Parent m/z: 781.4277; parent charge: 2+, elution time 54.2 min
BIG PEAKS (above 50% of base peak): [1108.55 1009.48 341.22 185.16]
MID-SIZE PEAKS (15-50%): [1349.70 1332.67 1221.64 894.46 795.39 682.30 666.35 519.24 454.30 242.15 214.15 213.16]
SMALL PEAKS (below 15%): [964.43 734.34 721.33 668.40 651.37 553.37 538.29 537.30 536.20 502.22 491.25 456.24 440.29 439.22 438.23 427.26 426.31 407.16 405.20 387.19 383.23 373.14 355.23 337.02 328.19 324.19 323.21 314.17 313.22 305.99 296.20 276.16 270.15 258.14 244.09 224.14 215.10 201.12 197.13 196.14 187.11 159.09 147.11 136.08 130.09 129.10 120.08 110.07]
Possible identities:
* VIQLVDVLYNEEK (confidence 99%)
Modifications: none; Formula: C71H116N16O23; Bond coverage: 11 of 12; Protein: Serine/threonine-protein kinase STK11 (STK11, Q15831); Species: Homo sapiens; Residues the ladder does not order: V1-I2
Matched peaks: y1-18 129.10, y1-17 130.09, Imm-Y 136.08, y1 147.11, a2 185.16, internal VD-28 187.11, b2 213.16, internal IQ-28 214.15, internal VD 215.10, internal IQ 242.15, internal NE 244.09, y2-18 258.14, y2 276.16, a3 313.22, internal VDV 314.17, b3-18 323.21, b3-17 324.19, internal LVD 328.19, b3 341.22, internal IQL 355.23, internal NEE 373.14, y3-18 387.19, y3 405.20, internal YNE 407.16, a4 426.31, internal LVDV 427.26, y7-17^2 439.22, b4 454.30, internal QLVD 456.24, internal DVLY 491.25, y4-17 502.22, y4 519.24, internal YNEE 536.20, b5 553.37, b6-17 651.37, y11-18^2 666.35, b6 668.40, y5 682.30, y6 795.39, y7 894.46, y8 1009.48, y9 1108.55, y10 1221.64, y11-17 1332.67, y11 1349.70

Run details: The sample was prepared from Homo sapiens. The spectra were recorded with HCD fragmentation.